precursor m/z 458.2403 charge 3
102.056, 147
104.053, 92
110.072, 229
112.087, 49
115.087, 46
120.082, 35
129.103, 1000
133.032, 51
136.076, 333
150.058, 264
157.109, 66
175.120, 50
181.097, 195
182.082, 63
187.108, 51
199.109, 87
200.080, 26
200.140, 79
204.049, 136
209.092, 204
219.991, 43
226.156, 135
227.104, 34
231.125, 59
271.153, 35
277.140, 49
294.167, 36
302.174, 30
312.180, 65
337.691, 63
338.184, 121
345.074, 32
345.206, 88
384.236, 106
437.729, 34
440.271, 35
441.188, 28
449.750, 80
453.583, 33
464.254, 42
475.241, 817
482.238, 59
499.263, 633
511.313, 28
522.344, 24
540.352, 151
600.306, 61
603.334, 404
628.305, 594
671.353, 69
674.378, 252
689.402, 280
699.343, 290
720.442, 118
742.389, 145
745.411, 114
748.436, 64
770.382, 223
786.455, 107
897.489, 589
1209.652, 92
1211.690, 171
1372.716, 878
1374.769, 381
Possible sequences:
1. RNIDEAAKHRY, secure
Chemical formula: C58H93N21O18
Theoretical neutral mass: 1371.7007 Da
Intensity explained: 53%
Bond coverage: 9 of 10
Source protein: Glycylpeptide N-tetradecanoyltransferase 2 (NMT2, O60551)
Position in protein: 109-119
Assignments: 102.056 imm E, 110.072 imm H, 112.087 imm R-NH3, 136.076 imm Y, 182.082 y1, 200.140 internal AK, 271.153 b2, 294.167 internal HR, 302.174 y4(2+), 337.691 y5(2+), 338.184 y2, 384.236 b3, 437.729 y7(2+), 475.241 y3, 482.238 b4-NH3, 499.263 b4, 603.334 y4, 628.305 b5, 671.353 a6, 674.378 y5, 699.343 b6, 742.389 a7, 745.411 y6, 770.382 b7, 1372.716 precursor

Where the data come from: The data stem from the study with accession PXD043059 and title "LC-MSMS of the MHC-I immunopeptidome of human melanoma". The sample was sourced from Homo sapiens. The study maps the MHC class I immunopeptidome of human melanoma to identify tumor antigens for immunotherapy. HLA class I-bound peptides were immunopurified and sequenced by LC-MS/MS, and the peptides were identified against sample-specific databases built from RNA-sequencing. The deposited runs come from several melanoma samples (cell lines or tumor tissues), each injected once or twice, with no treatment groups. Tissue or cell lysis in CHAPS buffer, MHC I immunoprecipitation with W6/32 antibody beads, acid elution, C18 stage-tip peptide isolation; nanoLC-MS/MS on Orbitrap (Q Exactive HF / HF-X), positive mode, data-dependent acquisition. Sample conditions: extract: MHC class I immunoprecipitated peptides. The peptides under study were measured in the absence of a protease digestion step.